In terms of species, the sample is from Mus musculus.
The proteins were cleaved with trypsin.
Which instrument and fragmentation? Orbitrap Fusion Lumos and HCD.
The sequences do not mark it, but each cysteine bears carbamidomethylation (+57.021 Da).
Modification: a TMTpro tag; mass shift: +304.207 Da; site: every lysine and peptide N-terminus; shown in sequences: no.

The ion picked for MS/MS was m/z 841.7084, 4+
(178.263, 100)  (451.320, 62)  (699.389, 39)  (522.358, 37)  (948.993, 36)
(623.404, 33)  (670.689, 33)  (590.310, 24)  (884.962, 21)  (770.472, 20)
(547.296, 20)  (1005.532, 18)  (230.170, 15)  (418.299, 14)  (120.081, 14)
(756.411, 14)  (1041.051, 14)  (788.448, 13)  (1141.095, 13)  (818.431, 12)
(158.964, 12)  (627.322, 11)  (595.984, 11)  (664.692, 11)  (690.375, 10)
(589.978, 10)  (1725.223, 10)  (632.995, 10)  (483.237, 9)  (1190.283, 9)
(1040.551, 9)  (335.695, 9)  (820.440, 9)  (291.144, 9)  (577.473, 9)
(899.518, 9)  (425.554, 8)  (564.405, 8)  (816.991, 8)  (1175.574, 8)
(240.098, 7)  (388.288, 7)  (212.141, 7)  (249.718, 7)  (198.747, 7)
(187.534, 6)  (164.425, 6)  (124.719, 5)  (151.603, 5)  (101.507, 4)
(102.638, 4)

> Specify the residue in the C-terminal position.
K, lysine.

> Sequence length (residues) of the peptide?
Residues: 22.

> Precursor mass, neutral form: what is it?
That works out to 3362.804 Da: (m/z − 1.00728) × 4.

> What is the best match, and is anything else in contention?
QAADQM[Oxidation]KNQEQLAAELAEFTAK
Reliability: confident

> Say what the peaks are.
ion	m/z
immonium F	120.081
y1	451.320
y2	522.358
y3	623.404
b4	690.375
b7(2+)	699.389
b8(2+)	756.411
y4	770.472
b5	818.431
b9(2+)	820.440
b10(2+)	884.962
y5	899.518
b11(2+)	948.993
b12(2+)	1005.532
b13(2+)	1041.051
b15(2+)	1141.095

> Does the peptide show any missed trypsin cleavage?
Missed after K7; count 1.